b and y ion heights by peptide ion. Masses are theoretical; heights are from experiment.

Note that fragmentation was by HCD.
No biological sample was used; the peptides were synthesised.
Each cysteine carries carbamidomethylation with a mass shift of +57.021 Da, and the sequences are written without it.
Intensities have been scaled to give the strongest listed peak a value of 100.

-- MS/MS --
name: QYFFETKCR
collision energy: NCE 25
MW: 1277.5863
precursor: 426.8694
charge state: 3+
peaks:
175.119 ... 2.9% (y1)
232.126 ... 2.9% (y3²⁺)
282.650 ... 38.2% (y4²⁺)
292.129 ... 1.5% (b2)
335.150 ... 14.7% (y2)
347.171 ... 13.2% (y5²⁺)
420.705 ... 100.0% (y6²⁺)
463.245 ... 11.8% (y3)
494.239 ... 85.3% (y7²⁺)
564.292 ... 26.5% (y4)
575.771 ... 11.8% (y8²⁺)
693.335 ... 19.1% (y5)
840.403 ... 5.9% (y6)

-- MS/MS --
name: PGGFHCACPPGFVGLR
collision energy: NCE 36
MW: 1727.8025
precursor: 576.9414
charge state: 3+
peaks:
155.081 ... 9.0% (b2)
175.119 ... 28.0% (y1)
212.103 ... 4.0% (b3)
288.203 ... 17.0% (y2)
328.634 ... 21.0% (b6²⁺)
345.224 ... 10.0% (y3)
359.171 ... 3.0% (b4)
364.153 ... 14.0% (b7²⁺)
373.221 ... 21.0% (y7²⁺)
421.748 ... 27.0% (y8²⁺)
444.168 ... 8.0% (b8²⁺)
444.293 ... 9.0% (y4)
496.230 ... 19.0% (b5)
591.361 ... 12.0% (y5)
648.383 ... 42.0% (y6)
656.261 ... 8.0% (b6)
685.826 ... 2.0% (y12²⁺)
727.298 ... 12.0% (b7)
745.436 ... 100.0% (y7)
842.488 ... 51.0% (y8)
887.329 ... 15.0% (b8)
1002.519 ... 8.0% (y9)
1233.587 ... 3.0% (y11)

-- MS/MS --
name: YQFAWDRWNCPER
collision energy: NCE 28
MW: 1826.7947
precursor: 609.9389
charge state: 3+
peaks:
175.119 ... 2.0% (y1)
292.129 ... 22.0% (b2)
401.214 ... 1.0% (y3)
439.198 ... 3.0% (b3)
509.238 ... 5.0% (y7²⁺)
510.235 ... 1.0% (b4)
566.751 ... 4.0% (y8²⁺)
659.791 ... 11.0% (y9²⁺)
695.309 ... 22.0% (y10²⁺)
696.314 ... 6.0% (b5)
768.844 ... 100.0% (y11²⁺)
832.873 ... 8.0% (y12²⁺)

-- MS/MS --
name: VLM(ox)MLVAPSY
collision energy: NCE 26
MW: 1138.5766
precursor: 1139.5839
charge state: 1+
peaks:
360.195 ... 13.0% (b3)
366.166 ... 12.0% (y3)
437.203 ... 16.0% (y4)
491.236 ... 35.0% (b4)
604.320 ... 75.0% (b5)
649.356 ... 3.0% (y6)
703.388 ... 74.0% (b6)
774.425 ... 100.0% (b7)
871.478 ... 3.0% (b8)
958.510 ... 5.0% (b9)

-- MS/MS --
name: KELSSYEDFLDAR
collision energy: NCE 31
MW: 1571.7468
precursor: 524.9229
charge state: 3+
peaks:
175.119 ... 27.0% (y1)
237.637 ... 7.0% (y4²⁺)
246.156 ... 100.0% (y2)
258.145 ... 6.0% (b2)
311.171 ... 7.0% (y5²⁺)
361.183 ... 97.0% (y3)
368.685 ... 7.0% (y6²⁺)
371.229 ... 17.0% (b3)
458.261 ... 8.0% (b4)
474.267 ... 96.0% (y4)
545.293 ... 43.0% (b5)
621.336 ... 55.0% (y5)
708.356 ... 48.0% (b6)
736.362 ... 86.0% (y6)
837.399 ... 13.0% (b7)
865.405 ... 18.0% (y7)
952.426 ... 42.0% (b8)
1099.494 ... 8.0% (b9)

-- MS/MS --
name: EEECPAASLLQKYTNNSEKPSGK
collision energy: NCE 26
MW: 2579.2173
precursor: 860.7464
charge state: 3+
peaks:
259.092 ... 9.4% (b2)
388.135 ... 4.7% (b3)
388.219 ... 4.7% (y4)
516.314 ... 3.1% (y5)
548.166 ... 6.2% (b4)
676.844 ... 3.1% (y12²⁺)
740.873 ... 4.7% (y13²⁺)
797.415 ... 3.1% (y14²⁺)
853.957 ... 1.6% (y15²⁺)
897.473 ... 21.9% (y16²⁺)
932.992 ... 12.5% (y17²⁺)
968.510 ... 4.7% (y18²⁺)
1017.037 ... 100.0% (y19²⁺)
1061.522 ... 3.1% (y10)
1097.052 ... 18.8% (y20²⁺)
1161.573 ... 15.6% (y21²⁺)
1224.585 ... 3.1% (y11)